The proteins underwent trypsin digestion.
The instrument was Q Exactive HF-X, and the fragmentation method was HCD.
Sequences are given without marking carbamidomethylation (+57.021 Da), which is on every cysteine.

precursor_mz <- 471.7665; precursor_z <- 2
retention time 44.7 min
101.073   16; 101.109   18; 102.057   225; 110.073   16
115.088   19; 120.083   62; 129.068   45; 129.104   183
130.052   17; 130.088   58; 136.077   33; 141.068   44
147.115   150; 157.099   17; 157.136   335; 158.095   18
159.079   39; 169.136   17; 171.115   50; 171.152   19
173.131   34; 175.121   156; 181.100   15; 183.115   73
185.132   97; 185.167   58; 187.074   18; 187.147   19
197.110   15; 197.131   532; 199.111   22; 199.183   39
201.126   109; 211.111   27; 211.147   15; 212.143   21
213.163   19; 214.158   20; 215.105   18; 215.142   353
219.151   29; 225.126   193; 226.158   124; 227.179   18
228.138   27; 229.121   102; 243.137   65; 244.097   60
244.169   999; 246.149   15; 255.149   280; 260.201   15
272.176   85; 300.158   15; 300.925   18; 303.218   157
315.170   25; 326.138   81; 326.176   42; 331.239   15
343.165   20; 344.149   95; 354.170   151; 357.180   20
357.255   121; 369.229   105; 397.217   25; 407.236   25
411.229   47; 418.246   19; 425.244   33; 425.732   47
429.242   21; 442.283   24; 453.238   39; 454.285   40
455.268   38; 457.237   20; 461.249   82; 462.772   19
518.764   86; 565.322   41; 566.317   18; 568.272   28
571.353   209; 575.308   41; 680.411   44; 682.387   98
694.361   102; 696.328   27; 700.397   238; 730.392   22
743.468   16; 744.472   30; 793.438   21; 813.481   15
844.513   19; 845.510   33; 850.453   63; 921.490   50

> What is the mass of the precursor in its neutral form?
941.518 Da = 2 × (m/z − 1.00728).

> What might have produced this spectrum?
ELEVDIPK
Confidence: 99%
Alternative assignments: nothing close

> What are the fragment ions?
- immonium K, 101.109
- a1, 102.057
- y1-H2O, 129.104
- y1-NH3, 130.088
- y1, 147.115
- a2, 215.142
- b2-H2O, 225.126
- y2-H2O, 226.158
- b2, 243.137
- y2, 244.169
- internal EVD-H2O, 326.138
- internal DIP, 326.176
- internal EVD, 344.149
- b3-H2O, 354.170
- y3, 357.255
- internal VDIP, 425.244
- b4-H2O, 453.238
- internal LEVD, 457.237
- b5-H2O, 568.272
- y5, 571.353
- y6-H2O, 682.387
- y6, 700.397
- y7, 813.481

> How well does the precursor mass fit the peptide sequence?
Compared with the calculated m/z (471.7608), the error amounts to +12.2 ppm.

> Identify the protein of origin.
Cell division protein FtsL (ftsL, A0AAW8R8R6, Carnobacterium divergens), residues 10 to 17.

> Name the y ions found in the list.
y1, y2, y3, y5, y6 and y7.